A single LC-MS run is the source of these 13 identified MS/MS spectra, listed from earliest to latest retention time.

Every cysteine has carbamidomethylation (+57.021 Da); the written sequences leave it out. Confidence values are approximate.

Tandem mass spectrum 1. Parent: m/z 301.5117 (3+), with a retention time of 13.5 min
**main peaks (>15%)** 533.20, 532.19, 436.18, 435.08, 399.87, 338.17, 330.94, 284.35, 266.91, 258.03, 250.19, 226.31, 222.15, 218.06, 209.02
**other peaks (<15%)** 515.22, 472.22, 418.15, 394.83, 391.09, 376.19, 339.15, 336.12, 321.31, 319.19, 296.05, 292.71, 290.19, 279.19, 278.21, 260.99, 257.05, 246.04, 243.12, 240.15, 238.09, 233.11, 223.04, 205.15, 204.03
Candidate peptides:
- NKKPPYR (very strong)
Mass error: -0.1 ppm
Cleavages seen: 5 of 6
Protein: Probable endonuclease 4 (nfo, P54476)
Protein positions: 269-275
Organism: Bacillus subtilis
Residues whose order the peaks leave open: Y6-R7
Peak assignments:
532.19  y4
435.08  y3
266.91  y4^2+
338.17  y2
533.20  y4 M+1
436.18  y3 M+1
330.94  y5^2+
418.15  y3-17
243.12  b2
394.83  y6^2+

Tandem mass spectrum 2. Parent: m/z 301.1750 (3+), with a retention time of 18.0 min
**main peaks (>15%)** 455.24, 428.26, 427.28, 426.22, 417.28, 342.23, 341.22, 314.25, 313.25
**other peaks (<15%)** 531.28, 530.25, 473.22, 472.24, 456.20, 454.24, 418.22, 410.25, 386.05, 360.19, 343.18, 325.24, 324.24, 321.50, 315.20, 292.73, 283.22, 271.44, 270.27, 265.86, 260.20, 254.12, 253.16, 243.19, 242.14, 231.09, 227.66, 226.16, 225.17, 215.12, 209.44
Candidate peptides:
- LEELGGKR (strong)
Mass error: +0.3 ppm
Cleavages seen: 3 of 7
Protein: Sulfite reductase [NADPH] flavoprotein alpha-component (cysJ, O32214)
Protein positions: 176-183
Organism: Bacillus subtilis
Residues whose order the peaks leave open: L1-E3, G6-R8
Peak assignments:
342.23  y3-18
417.28  y4
530.25  y5
418.22  y4 M+1
225.17  b2-18
265.86  y5^2+
360.19  y3
531.28  y5 M+1

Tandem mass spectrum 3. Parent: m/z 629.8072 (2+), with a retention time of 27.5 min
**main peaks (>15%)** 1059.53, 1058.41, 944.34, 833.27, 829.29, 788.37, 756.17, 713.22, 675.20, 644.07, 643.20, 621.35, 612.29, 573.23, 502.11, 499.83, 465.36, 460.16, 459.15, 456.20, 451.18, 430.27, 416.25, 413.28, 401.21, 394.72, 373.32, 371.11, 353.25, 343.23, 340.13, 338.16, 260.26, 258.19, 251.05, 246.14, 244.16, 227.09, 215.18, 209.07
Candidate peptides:
- VTNDSYQLYR (very strong)
Mass error: +0.7 ppm
Cleavages seen: 5 of 9
Protein: Sensor histidine kinase GlnK (glnK, P40758)
Protein positions: 201-210
Organism: Bacillus subtilis
Residues whose order the peaks leave open: V1-T2, S5-Q7, Y9-R10
Peak assignments:
1058.41  y8
829.29  y6
338.16  y2
451.18  y3
944.34  y7
1059.53  y8 M+1

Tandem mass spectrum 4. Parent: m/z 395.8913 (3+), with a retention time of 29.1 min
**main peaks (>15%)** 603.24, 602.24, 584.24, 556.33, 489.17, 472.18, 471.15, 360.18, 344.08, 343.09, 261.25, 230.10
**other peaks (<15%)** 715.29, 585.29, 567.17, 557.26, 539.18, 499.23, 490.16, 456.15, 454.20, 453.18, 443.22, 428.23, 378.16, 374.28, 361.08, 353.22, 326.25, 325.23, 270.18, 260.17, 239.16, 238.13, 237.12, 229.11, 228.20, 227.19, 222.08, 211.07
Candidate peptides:
- RADQLIDNIK (very strong)
Mass error: +0.6 ppm
Cleavages seen: 7 of 9
Protein: Aldo-keto reductase IolS (iolS, P46336)
Protein positions: 282-291
Organism: Bacillus subtilis
Residues whose order the peaks leave open: R1-A2, I9-K10
Peak assignments:
471.15  b4
343.09  b3
489.17  y4
602.24  y5
584.24  b5
603.24  y5 M+1
260.17  y2
374.28  y3
490.16  y4 M+1
453.18  b4-18
228.20  b2
443.22  a4
585.29  b5 M+1
211.07  b2-17
715.29  y6

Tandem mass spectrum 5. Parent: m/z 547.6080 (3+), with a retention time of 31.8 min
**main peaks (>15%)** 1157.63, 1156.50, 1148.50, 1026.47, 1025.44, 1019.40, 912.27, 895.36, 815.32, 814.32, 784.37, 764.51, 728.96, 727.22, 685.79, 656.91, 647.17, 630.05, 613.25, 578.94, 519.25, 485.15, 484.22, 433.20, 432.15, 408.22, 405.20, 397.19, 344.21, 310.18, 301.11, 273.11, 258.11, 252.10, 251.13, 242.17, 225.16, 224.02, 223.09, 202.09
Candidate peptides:
- LASGGVMLQHYSSYK (very strong)
Mass error: -0.4 ppm
Cleavages seen: 12 of 14
Protein: N-acetyl-S-alkylcysteine monooxygenase (cmoO, O34846)
Protein positions: 72-86
Organism: Bacillus subtilis
Residues whose order the peaks leave open: G5-V6, Y14-K15
Peak assignments:
728.96  y13^2+
784.37  y6
484.22  y4
1156.50  y9
1025.44  y8
647.17  y5
764.51  y14^2+
578.94  y9^2+
685.79  y12^2+
912.27  y7
397.19  y3
656.91  y11^2+
310.18  y2
1026.47  y8 M+1
895.36  y7-17

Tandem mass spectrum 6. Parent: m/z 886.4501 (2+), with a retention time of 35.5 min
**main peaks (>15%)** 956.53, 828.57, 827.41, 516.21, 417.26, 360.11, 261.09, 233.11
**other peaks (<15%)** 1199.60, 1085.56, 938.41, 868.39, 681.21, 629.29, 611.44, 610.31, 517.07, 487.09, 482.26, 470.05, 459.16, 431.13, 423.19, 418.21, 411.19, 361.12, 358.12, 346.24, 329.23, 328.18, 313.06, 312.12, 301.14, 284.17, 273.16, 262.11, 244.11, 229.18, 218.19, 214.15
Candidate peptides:
- MEVVNNEEPTIVAQAK (very strong)
Mass error: +1.9 ppm
Cleavages seen: 12 of 15
Protein: Trifunctional nucleotide phosphoesterase protein YfkN (yfkN, O34313)
Protein positions: 903-918
Organism: Bacillus subtilis
Residues whose order the peaks leave open: M1-E2, P9-T10, A15-K16
Peak assignments:
261.09  b2
360.11  b3
827.41  y8
417.26  y4
516.21  y5
233.11  a2
956.53  y9
828.57  y8 M+1
218.19  y2
328.18  y3-18
1199.60  y11
346.24  y3
1085.56  y10
361.12  b3 M+1
244.11  b2-17
431.13  a4
938.41  y9-18
459.16  b4
629.29  y6
517.07  y5 M+1
418.21  y4 M+1

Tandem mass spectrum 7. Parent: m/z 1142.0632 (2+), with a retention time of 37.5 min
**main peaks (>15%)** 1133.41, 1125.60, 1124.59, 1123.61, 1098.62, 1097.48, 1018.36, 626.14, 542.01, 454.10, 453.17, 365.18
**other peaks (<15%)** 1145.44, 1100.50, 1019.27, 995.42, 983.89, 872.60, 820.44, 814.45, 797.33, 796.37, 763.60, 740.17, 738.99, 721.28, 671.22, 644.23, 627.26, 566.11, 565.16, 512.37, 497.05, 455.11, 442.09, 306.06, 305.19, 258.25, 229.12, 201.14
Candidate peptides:
- EAVENTLGIGSGHGPTNHFAFK (strong)
Mass error: +1.7 ppm
Cleavages seen: 7 of 21
Protein: Hydroxymethylpyrimidine/phosphomethylpyrimidine kinase (thiD, O31620)
Protein positions: 242-263
Organism: Bacillus subtilis
Residues whose order the peaks leave open: E1-A2, V3-T6, L7-G8, I9-H13, G14-T16, N17-H18, A20-K22
Peak assignments:
1133.41  precursor-18^2+
1018.36  y9
626.14  b6-18
365.18  y3
820.44  y16^2+
201.14  b2
512.37  y4
796.37  b8-18
763.60  y6
1019.27  y9 M+1
644.23  b6
814.45  b8

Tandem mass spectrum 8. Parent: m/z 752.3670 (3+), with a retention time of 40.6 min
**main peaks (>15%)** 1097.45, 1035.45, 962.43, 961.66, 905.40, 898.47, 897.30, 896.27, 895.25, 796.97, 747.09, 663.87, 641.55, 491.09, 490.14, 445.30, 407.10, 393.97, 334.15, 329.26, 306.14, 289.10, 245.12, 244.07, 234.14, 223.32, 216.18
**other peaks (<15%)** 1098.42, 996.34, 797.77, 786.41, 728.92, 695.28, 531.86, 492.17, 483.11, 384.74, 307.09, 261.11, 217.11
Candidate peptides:
- WFLSEHEVLVNDEPDNRR (strong)
Mass error: +1.1 ppm
Cleavages seen: 8 of 17
Protein: Probable ribosome maturation protein RlbA (rlbA, P05650)
Protein positions: 32-49
Organism: Bacillus subtilis
Residues whose order the peaks leave open: S4-E5, H6-E7, V8-D12, P14-D15, N16-R18
Peak assignments:
905.40  y15^2+
306.14  a2
393.97  y6^2+
223.32  y3^2+
961.66  y16^2+
329.26  y5^2+
334.15  b2
1035.45  y17^2+
445.30  y3
796.97  y13^2+
641.55  y16^3+
1097.45  y9-17
663.87  y11^2+
531.86  y13^3+
786.41  y6
1098.42  y9-17 M+1

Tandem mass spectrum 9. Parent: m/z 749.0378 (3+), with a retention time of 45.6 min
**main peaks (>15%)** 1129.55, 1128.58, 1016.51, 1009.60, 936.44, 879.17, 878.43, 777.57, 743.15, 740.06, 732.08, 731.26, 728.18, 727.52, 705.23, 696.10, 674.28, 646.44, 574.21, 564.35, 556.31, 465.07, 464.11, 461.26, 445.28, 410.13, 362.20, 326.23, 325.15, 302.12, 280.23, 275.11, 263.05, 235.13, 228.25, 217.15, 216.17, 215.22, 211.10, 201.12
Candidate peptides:
- QVDFSDVYYTANHMIVSKK (very strong)
Mass error: +1.4 ppm
Cleavages seen: 10 of 18
Protein: Arginine-binding extracellular protein ArtP (artP, P54535)
Protein positions: 107-125
Organism: Bacillus subtilis
Residues whose order the peaks leave open: Q1-V2, D3-F4, S5-D6, T10-H13, M14-I15
Peak assignments:
743.15  precursor-18^3+
362.20  y3
211.10  b2-17
1128.58  y10
705.23  y6
228.25  b2
674.28  b6-18
777.57  y13^2+
461.26  y4
646.44  y11^2+
878.43  y15^2+
1009.60  y17^2+
275.11  y2
728.18  y12^2+
936.44  b8-18
325.15  b3-18
1129.55  y10 M+1

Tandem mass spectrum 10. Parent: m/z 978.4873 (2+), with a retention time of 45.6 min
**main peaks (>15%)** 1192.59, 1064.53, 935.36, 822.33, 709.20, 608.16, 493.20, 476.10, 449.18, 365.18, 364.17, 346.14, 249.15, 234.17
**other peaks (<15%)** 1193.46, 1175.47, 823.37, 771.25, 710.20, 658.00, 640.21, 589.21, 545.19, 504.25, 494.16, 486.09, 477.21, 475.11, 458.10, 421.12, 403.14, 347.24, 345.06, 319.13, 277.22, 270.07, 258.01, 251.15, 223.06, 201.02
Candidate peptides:
- ISYIGTEQEILTDQMSK (very strong)
Mass error: +2.2 ppm
Cleavages seen: 12 of 16
Protein: Sporulation-killing factor biosynthesis protein SkfC (skfC, O31425)
Protein positions: 195-211
Organism: Bacillus subtilis
Residues whose order the peaks leave open: I1-S2, G5-E7, S16-K17
Peak assignments:
346.14  b3-18
822.33  y7
709.20  y6
364.17  b3
608.16  y5
935.36  y8
493.20  y4
1192.59  y10
1064.53  y9
365.18  y3
234.17  y2
449.18  a4
476.10  y4-17
477.21  b4
823.37  y7 M+1
1175.47  y10-17
475.11  y4-18
201.02  b2
1193.46  y10 M+1
710.20  y6 M+1
494.16  y4 M+1

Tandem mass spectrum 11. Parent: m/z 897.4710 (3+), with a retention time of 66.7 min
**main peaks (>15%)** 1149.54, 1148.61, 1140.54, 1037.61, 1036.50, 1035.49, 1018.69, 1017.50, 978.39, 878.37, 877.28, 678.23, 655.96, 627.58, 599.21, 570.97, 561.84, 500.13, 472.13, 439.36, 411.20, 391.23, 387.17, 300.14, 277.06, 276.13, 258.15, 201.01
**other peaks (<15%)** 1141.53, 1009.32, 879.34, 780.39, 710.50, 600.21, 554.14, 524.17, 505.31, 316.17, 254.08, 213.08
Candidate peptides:
- AEGELVGGNLSLLTSTLGTPFEIDTR (very strong)
Mass error: +3.8 ppm
Cleavages seen: 14 of 25
Protein: Probable murein peptide carboxypeptidase (ykfA, O34851)
Protein positions: 182-207
Organism: Bacillus subtilis
Residues whose order the peaks leave open: A1-E2, G3-E4, G7-L12, S15-T16, F21-I23, T25-R26
Peak assignments:
1035.49  y9
877.28  y7
276.13  y2
1036.50  y9 M+1
878.37  y7 M+1
599.21  b6
1017.50  y9-18
500.13  b5
627.58  b13^2+
387.17  b4
978.39  y8
1018.69  y9-18 M+1
472.13  a5
201.01  b2
258.15  b3 or y2-18
439.36  y7^2+
678.23  b14^2+
1148.61  y10
391.23  y3
1140.54  b12
600.21  b6 M+1
1141.53  b12 M+1
710.50  y13-18^2+
780.39  y6

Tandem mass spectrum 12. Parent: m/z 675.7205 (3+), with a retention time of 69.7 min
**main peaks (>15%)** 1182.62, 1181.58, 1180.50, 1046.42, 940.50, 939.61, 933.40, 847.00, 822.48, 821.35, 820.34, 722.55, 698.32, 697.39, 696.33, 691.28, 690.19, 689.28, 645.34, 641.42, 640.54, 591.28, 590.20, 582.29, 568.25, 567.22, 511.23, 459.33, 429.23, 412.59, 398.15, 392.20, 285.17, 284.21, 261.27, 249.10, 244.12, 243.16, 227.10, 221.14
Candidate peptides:
- NGILLAPATGALISDLIMNK (strong)
Mass error: +2.8 ppm
Cleavages seen: 10 of 19
Protein: Glycine oxidase (thiO, O31616)
Protein positions: 330-349
Organism: Bacillus subtilis
Residues whose order the peaks leave open: N1-I3, P7-A11, S14-I17
Peak assignments:
820.34  y7
285.17  b3
398.15  b4
933.40  y8
722.55  y14^2+
821.35  y7 M+1
392.20  y3
940.50  b19^2+
582.29  b6
261.27  y2
511.23  b5
243.16  y2-18
1046.42  y9

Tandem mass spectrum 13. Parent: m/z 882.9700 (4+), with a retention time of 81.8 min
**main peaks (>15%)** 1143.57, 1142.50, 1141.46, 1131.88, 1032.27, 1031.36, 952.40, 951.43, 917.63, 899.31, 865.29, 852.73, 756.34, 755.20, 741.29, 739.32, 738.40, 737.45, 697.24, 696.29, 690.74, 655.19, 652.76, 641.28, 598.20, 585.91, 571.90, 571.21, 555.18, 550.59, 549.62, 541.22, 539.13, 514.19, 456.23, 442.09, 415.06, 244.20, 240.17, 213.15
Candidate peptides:
- LVENVSLPVFAVSLGAVESILSYPATMSHAAMPK (strong)
Mass error: +2.9 ppm
Cleavages seen: 12 of 33
Protein: Cystathionine beta-lyase MetC (metC, O31632)
Protein positions: 315-348
Organism: Bacillus subtilis
Residues whose order the peaks leave open: L1-V2, E3-N4, S6-L7, P8-V9, F10-L14, G15-V17, E18-L21, P24-M27, S28-M32, P33-K34
Peak assignments:
1141.46  y11
1142.50  y11 M+1
1031.36  y20^2+
555.18  b5
244.20  y2
755.20  b7
652.76  y12^2+
951.43  b9
213.15  b2
696.29  y13^2+
571.21  y11^2+
741.29  y7
952.40  b9 M+1
917.63  y17^2+
456.23  b4

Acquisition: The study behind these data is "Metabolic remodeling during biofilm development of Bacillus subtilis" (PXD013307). The sample was sourced from Bacillus subtilis subsp. subtilis NCIB 3610 = ATCC 6051 = DSM 10. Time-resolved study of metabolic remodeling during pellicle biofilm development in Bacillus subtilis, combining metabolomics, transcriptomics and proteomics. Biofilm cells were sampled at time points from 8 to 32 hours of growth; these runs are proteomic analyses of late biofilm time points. Experimental condition: strain: NCIB 3610; material: pellicle biofilm cells; time: 32 h. Enzyme: trypsin. Fragmentation by HCD. Fragment masses are of low resolution, good to about 0.5 m/z.